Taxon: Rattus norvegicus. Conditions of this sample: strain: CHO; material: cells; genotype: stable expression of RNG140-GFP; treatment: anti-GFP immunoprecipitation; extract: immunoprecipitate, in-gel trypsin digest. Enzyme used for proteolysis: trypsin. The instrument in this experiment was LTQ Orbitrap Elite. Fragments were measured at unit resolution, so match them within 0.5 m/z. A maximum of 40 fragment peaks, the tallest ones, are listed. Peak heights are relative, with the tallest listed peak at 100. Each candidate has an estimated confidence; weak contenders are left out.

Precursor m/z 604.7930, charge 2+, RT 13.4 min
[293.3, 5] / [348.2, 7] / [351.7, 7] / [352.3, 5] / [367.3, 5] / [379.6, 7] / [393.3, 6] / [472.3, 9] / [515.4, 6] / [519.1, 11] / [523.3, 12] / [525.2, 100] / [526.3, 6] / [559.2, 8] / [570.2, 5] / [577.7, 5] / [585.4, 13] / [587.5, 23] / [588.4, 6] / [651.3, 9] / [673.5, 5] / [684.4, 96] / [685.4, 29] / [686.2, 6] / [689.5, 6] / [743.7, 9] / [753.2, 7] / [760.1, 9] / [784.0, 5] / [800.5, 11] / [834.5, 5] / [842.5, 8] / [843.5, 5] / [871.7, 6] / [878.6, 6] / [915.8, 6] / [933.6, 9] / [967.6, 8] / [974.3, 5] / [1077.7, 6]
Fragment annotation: {"367.3": "y3 +YAN", "525.2": "y5 +SA", "472.3": "b4", "585.4": "b5 +L", "684.4": "b6 +V", "842.5": "b8 +SA", "526.3": "y5 13C", "685.4": "b6 13C", "843.5": "b8 13C"}
Best candidate: NEEVLVSAYAN 0.30; else other 0.70
Observed mass: 1207.571 Da